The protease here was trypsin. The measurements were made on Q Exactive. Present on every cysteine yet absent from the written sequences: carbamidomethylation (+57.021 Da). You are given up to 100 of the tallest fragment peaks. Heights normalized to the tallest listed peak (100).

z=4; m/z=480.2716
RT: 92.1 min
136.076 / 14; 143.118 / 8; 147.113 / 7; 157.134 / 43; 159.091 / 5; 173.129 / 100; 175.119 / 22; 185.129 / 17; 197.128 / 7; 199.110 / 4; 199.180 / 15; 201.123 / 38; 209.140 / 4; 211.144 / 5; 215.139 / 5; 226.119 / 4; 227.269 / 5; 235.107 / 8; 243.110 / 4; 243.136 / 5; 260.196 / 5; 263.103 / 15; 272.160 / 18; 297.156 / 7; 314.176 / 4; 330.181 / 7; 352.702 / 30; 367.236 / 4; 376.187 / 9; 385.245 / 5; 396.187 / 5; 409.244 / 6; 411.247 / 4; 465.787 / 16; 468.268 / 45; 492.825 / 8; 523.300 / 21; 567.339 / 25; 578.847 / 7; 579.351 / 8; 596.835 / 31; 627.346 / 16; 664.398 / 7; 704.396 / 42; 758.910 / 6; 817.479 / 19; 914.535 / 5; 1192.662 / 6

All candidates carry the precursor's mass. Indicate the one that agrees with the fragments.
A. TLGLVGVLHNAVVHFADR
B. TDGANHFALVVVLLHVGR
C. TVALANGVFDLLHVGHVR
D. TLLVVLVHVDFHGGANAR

Candidate C, TVALANGVFDLLHVGHVR.

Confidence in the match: firm
Interpreted peaks:
- 175.119: y1
- 411.247: y3
- 468.268: y4
- 567.339: y5
- 704.396: y6
- 352.702: y6^2+
- 817.479: y7
- 409.244: y7^2+
- 465.787: y8^2+
- 523.300: y9^2+
- 1192.662: y10
- 596.835: y10^2+
- 201.123: b2
- 272.160: b3
- 385.245: b4
- 627.346: b7
- 758.910: y14-17^2+
- 367.236: b4-18
- 173.129: a2
- 157.134: internal AL-28
- 185.129: internal AL
- 235.107: internal FD-28
- 243.110: internal ANG
- 263.103: internal FD
- 376.187: internal FDL